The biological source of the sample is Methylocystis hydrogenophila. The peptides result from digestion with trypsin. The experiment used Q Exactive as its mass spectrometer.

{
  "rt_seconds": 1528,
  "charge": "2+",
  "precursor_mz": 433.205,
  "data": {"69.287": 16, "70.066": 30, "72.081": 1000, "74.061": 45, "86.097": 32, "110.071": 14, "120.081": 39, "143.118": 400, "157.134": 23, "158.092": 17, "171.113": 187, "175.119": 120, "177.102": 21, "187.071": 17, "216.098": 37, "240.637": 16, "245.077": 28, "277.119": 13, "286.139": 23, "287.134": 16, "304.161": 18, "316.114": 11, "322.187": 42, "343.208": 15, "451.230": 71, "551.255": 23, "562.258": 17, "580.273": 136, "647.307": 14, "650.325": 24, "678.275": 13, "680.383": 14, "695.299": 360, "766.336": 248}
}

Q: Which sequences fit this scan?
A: VADEFER (prob. 99%)

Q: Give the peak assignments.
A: 175.12 is y1; 304.16 is y2; 451.23 is y3; 580.27 is y4; 695.30 is y5; 766.34 is y6; 171.11 is b2; 286.14 is b3; 158.09 is y1-NH3; 287.13 is y2-NH3; 562.26 is y4-H2O; 678.28 is y5-NH3; 143.12 is a2; 187.07 is int(AD); 245.08 is int(DE); 277.12 is int(EF); 316.11 is int(ADE); 72.08 is immonium V; 120.08 is immonium F